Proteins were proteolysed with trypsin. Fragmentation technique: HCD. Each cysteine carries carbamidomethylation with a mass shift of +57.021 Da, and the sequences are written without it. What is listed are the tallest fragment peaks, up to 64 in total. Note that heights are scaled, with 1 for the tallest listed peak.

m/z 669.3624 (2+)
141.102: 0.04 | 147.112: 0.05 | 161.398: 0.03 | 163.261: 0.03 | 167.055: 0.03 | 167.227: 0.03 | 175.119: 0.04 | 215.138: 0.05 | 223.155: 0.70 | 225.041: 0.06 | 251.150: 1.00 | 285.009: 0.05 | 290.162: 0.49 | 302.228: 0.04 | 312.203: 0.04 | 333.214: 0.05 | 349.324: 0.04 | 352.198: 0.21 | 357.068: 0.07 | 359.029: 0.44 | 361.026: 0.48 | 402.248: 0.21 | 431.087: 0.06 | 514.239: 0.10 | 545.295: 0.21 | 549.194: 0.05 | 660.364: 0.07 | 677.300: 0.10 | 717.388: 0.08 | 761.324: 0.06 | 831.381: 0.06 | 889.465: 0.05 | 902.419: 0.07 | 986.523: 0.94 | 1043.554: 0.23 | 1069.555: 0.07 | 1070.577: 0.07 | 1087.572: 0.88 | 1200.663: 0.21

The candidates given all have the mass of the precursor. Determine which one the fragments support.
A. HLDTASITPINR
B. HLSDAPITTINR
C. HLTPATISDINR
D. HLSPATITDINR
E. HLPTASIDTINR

Answer: C
The b and y ion matches total 5 for A, 5 for B, 9 for C, 5 for D and 6 for E.

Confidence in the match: 0.99
Peaks accounted for:
- y1 +R, 175.119
- y3 +IN, 402.248
- y6 +ISD, 717.388
- y8 +AT, 889.465
- y9 +P, 986.523
- y10 +T, 1087.572
- y11 +L, 1200.663
- b2 +HL, 251.150
- b3 +T, 352.198
- y10-H2O, 1069.555
- a2, 223.155
- prec-H2O²⁺, 660.364
- internal-LT, 215.138